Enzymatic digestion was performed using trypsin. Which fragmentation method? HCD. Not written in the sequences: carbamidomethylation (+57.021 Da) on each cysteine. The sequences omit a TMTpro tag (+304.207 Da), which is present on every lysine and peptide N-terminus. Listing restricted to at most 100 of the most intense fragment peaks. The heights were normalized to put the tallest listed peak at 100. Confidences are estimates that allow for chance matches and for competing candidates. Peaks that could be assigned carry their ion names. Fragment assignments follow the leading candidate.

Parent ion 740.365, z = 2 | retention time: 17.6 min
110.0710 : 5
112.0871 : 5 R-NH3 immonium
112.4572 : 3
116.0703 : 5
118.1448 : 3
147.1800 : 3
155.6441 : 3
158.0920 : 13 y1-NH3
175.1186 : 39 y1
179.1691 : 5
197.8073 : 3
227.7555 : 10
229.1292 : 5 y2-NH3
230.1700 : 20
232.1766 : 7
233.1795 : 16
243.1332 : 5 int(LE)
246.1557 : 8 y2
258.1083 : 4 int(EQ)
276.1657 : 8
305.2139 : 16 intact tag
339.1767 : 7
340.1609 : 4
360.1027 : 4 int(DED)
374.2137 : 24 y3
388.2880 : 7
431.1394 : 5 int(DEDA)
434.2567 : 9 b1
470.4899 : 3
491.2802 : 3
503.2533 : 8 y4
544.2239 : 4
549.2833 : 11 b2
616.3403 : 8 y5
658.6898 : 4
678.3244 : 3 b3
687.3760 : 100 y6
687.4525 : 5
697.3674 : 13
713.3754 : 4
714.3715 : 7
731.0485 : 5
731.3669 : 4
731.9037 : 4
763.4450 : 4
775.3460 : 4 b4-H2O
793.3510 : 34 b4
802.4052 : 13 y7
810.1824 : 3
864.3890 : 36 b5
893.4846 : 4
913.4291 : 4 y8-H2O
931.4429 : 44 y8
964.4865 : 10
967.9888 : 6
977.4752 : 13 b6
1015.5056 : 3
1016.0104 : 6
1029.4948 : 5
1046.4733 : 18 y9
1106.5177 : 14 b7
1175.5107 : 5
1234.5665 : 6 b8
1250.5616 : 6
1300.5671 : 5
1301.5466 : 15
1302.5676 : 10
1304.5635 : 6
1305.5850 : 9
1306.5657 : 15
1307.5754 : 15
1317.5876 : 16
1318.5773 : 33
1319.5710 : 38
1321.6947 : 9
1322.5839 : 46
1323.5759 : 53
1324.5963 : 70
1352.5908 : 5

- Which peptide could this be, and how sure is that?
  1. EDEDALEQAR [0.99]

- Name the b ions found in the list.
  b1, b2, b3, b4, b5, b6, b7 and b8.

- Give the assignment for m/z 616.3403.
  The ion y5 gives the peak at m/z 616.3403; it corresponds to the last 5 residues (LEQAR), charge 1+.